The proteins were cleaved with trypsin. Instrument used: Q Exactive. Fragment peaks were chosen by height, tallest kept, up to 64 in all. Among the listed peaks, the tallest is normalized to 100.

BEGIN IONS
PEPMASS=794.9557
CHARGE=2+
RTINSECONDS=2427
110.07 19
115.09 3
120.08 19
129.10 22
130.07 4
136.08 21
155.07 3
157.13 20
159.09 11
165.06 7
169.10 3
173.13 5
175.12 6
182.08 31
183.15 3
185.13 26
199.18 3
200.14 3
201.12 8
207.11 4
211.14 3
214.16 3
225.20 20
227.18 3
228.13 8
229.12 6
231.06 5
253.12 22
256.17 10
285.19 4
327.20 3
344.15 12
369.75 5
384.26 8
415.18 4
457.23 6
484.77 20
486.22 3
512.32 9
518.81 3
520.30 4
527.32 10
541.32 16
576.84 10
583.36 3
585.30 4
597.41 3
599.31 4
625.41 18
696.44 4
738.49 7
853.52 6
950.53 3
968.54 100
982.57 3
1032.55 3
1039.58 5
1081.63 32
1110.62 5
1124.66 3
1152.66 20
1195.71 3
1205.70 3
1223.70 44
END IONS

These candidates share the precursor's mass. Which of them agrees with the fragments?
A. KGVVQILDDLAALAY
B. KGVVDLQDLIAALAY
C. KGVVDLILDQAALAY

Choice A, KGVVQILDDLAALAY.

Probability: 99%
Fragment assignments: 136.08 is Imm-Y | 157.13 is internal LA-CO | 169.10 is b2-NH3+ | 182.08 is y1+ | 185.13 is internal LA | 199.18 is internal IL-CO | 200.14 is internal VQ-CO | 201.12 is internal LD-CO | 227.18 is internal IL | 228.13 is internal VQ | 229.12 is internal LD | 231.06 is internal DD | 253.12 is y2+ | 256.17 is internal GVV | 285.19 is b3+ | 327.20 is internal VVQ | 344.15 is internal LDD | 369.75 is b7++ | 384.26 is b4+ | 415.18 is internal DDLA | 457.23 is internal ILDD | 484.77 is b9++ | 512.32 is b5+ | 541.32 is b10++ | 576.84 is b11++ | 597.41 is a6+ | 625.41 is b6+ | 738.49 is b7+ | 853.52 is b8+ | 950.53 is b9-H2O+ | 968.54 is b9+ | 1081.63 is b10+ | 1152.66 is b11+ | 1195.71 is a12+ | 1205.70 is b12-H2O+ | 1223.70 is b12+